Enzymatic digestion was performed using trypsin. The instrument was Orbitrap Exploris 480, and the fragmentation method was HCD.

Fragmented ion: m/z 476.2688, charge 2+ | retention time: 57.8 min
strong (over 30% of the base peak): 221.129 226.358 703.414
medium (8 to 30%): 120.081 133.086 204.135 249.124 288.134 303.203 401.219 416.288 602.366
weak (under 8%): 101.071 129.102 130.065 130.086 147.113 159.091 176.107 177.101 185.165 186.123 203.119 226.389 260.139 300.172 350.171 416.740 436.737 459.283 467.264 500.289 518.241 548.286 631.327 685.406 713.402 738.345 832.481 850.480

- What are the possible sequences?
  TFTWLVGK (confidence 0.99)

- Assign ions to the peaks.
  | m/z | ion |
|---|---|
| 147.113 | y_1 |
| 204.135 | y_2 |
| 303.203 | y_3 |
| 416.288 | y_4 |
| 602.366 | y_5 |
| 703.414 | y_6 |
| 850.480 | y_7 |
| 249.124 | b_2 |
| 350.171 | b_3 |
| 129.102 | y_1-H2O |
| 130.086 | y_1-NH3 |
| 186.123 | y_2-H2O |
| 685.406 | y_6-H2O |
| 416.740 | y_7-H2O 2+ |
| 518.241 | b_4-H2O |
| 631.327 | b_5-H2O |
| 221.129 | a_2 |
| 467.264 | parent-H2O 2+ |
| 260.139 | int(TW-CO) |
| 288.134 | int(TW) |
| 300.172 | int(WL) |
| 401.219 | int(TWL) |
| 500.289 | int(TWLV) |
| 548.286 | int(FTWL) |
| 120.081 | immonium F |
| 159.091 | immonium W |

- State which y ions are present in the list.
  y1, y2, y3, y4, y5, y6 and y7.

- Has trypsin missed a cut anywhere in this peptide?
  It has none.